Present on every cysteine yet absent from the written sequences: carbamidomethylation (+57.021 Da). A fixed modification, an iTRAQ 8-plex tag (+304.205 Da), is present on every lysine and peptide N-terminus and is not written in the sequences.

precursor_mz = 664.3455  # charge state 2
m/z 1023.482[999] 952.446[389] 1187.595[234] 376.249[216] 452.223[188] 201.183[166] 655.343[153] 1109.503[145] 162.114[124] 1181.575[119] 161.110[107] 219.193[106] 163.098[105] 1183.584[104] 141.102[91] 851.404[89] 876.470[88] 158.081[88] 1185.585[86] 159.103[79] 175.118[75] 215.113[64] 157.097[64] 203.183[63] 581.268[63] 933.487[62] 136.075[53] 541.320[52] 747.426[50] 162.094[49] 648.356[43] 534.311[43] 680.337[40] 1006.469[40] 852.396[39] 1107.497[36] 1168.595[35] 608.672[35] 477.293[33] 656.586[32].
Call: ATGNVEGYGR - 0.99
Matched intensity: 36%
Bonds covered: 8 of 9
Neutral mass: 1326.676 Da
Order not shown by the fragments: Y8-G9
Assigned peaks:
mz,ion
136.075,imm(Y)
175.118,y1
215.113,y2-NH3
376.249,b1
452.223,y4
477.293,b2
534.311,b3
581.268,y5
648.356,b4
655.343,prec-H2O^2+
680.337,y6
747.426,b5
851.404,y8
852.396,y8 M+1
876.470,b6
933.487,b7
952.446,y9

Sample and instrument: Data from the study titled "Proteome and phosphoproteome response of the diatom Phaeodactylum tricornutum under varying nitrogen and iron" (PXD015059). Source organism: Phaeodactylum tricornutum. Recorded for this sample: material: cells; fraction: fraction 4. Instrument used: LTQ Orbitrap Velos.